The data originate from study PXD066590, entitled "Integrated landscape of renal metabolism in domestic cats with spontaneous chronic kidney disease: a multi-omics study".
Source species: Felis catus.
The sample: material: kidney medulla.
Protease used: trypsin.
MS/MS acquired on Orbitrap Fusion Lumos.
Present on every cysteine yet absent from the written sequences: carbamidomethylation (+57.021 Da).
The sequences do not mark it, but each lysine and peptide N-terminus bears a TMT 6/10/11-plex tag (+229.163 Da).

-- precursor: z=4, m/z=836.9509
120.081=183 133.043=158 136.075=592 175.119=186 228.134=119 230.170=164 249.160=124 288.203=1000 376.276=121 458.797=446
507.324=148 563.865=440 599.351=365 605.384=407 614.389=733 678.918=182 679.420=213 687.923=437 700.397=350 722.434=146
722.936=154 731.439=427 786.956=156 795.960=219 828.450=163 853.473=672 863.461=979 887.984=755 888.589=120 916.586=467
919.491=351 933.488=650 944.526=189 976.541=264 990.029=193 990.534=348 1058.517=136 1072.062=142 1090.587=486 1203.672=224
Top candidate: KESIPLTFSEDCLYLNIYTPVDLR [firm]
Molecular formula: C147[13C]8H244N32[15N]2O45S | Calculated monoisotopic mass: 3343.7780 Da | Mass error: -1.0 ppm | Matched intensity: 85% | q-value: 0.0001 | Precursor neutral mass: 3343.774 Da
Explained peaks: 120.081 [imm F], 133.043 [imm C(cam)], 136.075 [imm Y], 175.119 [y_1], 228.134 [internal LN], 230.170 [cleaved tag], 288.203 [y_2], 458.797 [b_4^2], 507.324 [b_5^2], 563.865 [b_6^2], 599.351 [y_5], 605.384 [b_7-H2O^2], 614.389 [b_7^2], 678.918 [b_8-H2O^2], 679.420 [b_8-H2O^2+i], 687.923 [b_8^2], 700.397 [y_6], 722.434 [b_9-H2O^2], 722.936 [b_9-H2O^2+i], 731.439 [b_9^2], 786.956 [b_10-H2O^2], 795.960 [b_10^2], 853.473 [b_11^2], 863.461 [y_7], 888.589 [a_4], 916.586 [b_4], 933.488 [b_12^2], 976.541 [y_8], 990.029 [b_13^2], 990.534 [b_13^2+i], 1090.587 [y_9], 1203.672 [y_10]